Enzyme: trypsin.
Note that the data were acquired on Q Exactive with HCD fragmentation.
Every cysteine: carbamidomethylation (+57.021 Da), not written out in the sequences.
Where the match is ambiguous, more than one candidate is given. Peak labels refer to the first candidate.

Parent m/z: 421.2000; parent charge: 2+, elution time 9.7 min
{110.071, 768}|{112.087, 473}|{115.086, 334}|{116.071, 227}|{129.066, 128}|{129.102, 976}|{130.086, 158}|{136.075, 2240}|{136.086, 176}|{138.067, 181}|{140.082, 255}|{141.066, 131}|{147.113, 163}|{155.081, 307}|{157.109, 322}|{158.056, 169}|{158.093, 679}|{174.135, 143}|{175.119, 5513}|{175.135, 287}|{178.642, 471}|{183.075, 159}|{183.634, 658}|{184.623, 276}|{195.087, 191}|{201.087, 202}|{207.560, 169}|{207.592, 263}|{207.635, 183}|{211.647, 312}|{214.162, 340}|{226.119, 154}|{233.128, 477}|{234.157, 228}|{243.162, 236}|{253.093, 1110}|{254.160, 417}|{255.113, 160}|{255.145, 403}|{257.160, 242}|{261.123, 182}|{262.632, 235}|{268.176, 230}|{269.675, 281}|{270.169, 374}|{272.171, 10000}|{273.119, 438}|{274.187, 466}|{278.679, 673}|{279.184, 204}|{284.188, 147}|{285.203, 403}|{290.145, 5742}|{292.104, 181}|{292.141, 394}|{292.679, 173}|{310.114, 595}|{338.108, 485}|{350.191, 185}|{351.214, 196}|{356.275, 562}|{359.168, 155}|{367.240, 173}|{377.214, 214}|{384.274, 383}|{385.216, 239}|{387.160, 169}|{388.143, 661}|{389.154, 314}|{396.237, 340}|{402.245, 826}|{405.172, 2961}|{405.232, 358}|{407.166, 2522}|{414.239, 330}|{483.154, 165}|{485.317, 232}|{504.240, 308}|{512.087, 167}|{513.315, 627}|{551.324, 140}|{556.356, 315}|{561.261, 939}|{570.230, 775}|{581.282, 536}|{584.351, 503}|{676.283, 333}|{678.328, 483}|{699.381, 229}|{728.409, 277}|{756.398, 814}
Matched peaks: y1 +R = 175.119; y2 +P = 272.171; y4++ +HD = 262.632; y5 +G = 581.282; y6 +P = 678.328; b2 +YP = 261.123; b5 +GHD = 570.230; y1-H2O = 157.109; y1-NH3 = 158.093; y2-H2O = 254.160; y2-NH3 = 255.145; a2 = 233.128; int PG = 155.081; int GH = 195.087; int HD = 253.093; int PGH = 292.141; int GHD = 310.114; int PGHD = 407.166; immonium H = 110.071; immonium R-NH3 = 112.087; immonium Y = 136.075
Call: YPGHDPR, 90%
Mods: none
Chemical formula: C37H52N12O11
Mass error: -2.9 ppm
Cleavages seen: 5 of 6